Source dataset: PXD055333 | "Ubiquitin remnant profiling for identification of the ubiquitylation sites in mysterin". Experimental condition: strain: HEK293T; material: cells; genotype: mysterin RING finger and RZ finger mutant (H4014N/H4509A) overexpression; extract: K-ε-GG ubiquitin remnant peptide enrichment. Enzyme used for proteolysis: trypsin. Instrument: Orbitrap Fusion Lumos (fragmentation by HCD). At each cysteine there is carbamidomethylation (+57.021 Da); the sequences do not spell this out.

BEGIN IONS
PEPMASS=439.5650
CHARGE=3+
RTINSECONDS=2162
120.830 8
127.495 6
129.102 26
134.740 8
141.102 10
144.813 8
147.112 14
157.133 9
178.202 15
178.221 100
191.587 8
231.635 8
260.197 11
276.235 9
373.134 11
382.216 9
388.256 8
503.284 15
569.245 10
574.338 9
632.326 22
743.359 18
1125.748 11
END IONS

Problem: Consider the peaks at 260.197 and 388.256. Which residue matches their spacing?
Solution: The gap comes to 128.059. The residue that fits is glutamine (Q), residue mass 128.059.

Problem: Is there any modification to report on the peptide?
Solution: Yes. On the peptide: a diglycine remnant of ubiquitin on K1.

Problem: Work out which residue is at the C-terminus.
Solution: The residue is lysine (K).

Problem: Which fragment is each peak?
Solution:
m/z 147.11: y1 +K
m/z 260.20: y2 +I
m/z 388.26: y3 +Q
m/z 503.28: y4 +D
m/z 632.33: y5 +E
m/z 129.10: y1-H2O
m/z 743.36: y6-NH3
m/z 373.13: int. QED

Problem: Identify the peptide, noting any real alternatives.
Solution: K(+114.04)LGGSQEDQIK
How sure: 99%
Close rivals: none close

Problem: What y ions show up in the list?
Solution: y1, y2, y3, y4 and y5.

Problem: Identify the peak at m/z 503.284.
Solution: m/z 503.284 corresponds to y4, i.e. the last 4 residues (DQIK), charge 1+.

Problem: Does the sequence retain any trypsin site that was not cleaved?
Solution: It has none.

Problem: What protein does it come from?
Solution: Transaldolase (TALDO1, P37837), residues 71 to 81.